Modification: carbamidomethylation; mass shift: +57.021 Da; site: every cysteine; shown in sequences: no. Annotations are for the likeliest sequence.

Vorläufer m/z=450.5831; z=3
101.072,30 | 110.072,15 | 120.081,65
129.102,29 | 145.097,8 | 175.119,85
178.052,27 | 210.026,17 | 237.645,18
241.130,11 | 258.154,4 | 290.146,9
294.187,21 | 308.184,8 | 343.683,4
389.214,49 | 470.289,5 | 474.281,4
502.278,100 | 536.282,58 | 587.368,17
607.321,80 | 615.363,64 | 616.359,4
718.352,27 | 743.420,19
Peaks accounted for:
* 175.12 = y1
* 290.15 = y2
* 389.21 = y3
* 536.28 = y4
* 607.32 = y5
* 258.15 = b2
* 502.28 = b4
* 615.36 = b5
* 308.18 = b5^2
* 743.42 = b6
* 718.35 = y6-NH3
* 241.13 = b2-NH3
* 474.28 = a4
* 587.37 = a5
* 101.07 = immonium Q
* 120.08 = immonium F
First choice: TRPFLQAFVDR, probability 0.99
PTMs: none
Molecular formula: C62H96N18O16
Precursor mass error: +1.7 ppm
Explained intensity: 81%
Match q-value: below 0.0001
Protein: Quinone reductase (chrR, Q88FF8)
Organism: Pseudomonas putida
Neutral mass: 1348.727 Da

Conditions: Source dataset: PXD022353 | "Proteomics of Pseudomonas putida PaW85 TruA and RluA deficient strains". The sample derives from Pseudomonas putida KT2440. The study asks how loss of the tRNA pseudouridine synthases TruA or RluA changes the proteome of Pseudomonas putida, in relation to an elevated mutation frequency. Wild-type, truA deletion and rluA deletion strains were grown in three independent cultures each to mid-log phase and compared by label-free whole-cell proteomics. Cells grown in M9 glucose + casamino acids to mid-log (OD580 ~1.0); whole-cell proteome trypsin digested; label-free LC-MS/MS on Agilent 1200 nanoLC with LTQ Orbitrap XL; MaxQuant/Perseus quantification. Sample details: strain: PaW85 (KT2440 isogenic); material: whole cells; genotype: wild type; medium: M9 glucose + casamino acids; time: mid-log phase. Cleaved with trypsin. Data acquired on LTQ Orbitrap XL.